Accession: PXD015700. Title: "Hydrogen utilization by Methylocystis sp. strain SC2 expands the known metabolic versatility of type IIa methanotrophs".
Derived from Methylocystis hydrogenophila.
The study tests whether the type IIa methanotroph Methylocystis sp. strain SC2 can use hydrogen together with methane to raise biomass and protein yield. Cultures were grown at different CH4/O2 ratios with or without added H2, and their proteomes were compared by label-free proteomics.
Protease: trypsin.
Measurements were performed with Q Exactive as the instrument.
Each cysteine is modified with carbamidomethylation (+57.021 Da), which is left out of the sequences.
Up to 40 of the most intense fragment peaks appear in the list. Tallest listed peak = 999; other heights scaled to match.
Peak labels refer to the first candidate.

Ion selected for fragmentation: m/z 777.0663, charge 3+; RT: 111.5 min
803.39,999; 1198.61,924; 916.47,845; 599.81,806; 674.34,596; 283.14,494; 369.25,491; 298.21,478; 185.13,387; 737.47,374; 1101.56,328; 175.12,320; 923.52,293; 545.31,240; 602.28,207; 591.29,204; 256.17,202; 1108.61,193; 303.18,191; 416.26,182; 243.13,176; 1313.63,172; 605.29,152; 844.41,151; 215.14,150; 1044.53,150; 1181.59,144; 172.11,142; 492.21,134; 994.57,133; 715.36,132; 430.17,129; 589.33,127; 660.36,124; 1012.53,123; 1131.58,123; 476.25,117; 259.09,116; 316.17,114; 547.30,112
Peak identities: y1 +R (175.12); y2 +Q (303.18); y3 +I (416.26); y4 +E (545.31); y5 +E (674.34); y6 +E (803.39); y7 +L (916.47); y8 +Q (1044.53); y9 +G (1101.56); y10 +P (1198.61); y10^2 (599.81); y11 +D (1313.63); b2 +AL (185.13); b3 +L (298.21); b4 +A (369.25); b11 (1131.58); y10-NH3 (1181.59); y10-NH3^2 (591.29); internal-LE-CO (215.14); internal-LE (243.13); internal-EE (259.09); internal-PGQ (283.14); internal-AGWD (430.17)
Shortlist:
- ALLALGYAGWDPGQLEEEIQR	very high
Chemical formula: C105H161N27O33 | Theoretical neutral mass: 2328.1750 Da | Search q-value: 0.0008 | Neutral mass: 2328.177 Da